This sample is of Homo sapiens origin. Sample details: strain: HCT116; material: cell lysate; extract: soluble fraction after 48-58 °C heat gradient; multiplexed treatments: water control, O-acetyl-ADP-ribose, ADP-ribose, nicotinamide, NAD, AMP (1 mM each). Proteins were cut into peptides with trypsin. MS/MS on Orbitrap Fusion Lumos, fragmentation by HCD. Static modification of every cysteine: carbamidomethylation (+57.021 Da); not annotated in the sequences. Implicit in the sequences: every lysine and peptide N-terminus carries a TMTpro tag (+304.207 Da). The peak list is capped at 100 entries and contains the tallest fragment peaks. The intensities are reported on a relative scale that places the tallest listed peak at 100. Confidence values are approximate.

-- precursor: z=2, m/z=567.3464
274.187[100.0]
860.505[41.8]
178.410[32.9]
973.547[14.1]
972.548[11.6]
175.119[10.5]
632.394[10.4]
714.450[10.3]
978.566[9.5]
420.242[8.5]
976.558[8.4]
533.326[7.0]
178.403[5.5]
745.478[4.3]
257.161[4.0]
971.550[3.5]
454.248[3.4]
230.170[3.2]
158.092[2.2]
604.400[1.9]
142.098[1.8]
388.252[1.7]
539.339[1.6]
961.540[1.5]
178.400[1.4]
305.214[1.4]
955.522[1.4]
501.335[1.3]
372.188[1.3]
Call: DLVLDVR (0.99)
Modifications: only the fixed ones; Formula: C44[13C]7H89N11[15N]2O15; Precursor error: +0.5 ppm; Matched intensity: 66%; Backbone bonds with an ion: 6 of 6; From protein: Integrin alpha-2 (ITGA2, P17301); Protein positions: 798-804; Measured neutral mass: 1132.678 Da; Residues whose order the peaks leave open: none
Fragment matches: 158.092 (y_1-NH3); 175.119 (y_1); 257.161 (y_2-NH3); 274.187 (y_2); 305.214 (tag ion); 372.188 (y_3-NH3); 420.242 (b_1); 533.326 (b_2); 604.400 (a_3); 632.394 (b_3); 714.450 (y_6); 745.478 (b_4); 860.505 (b_5)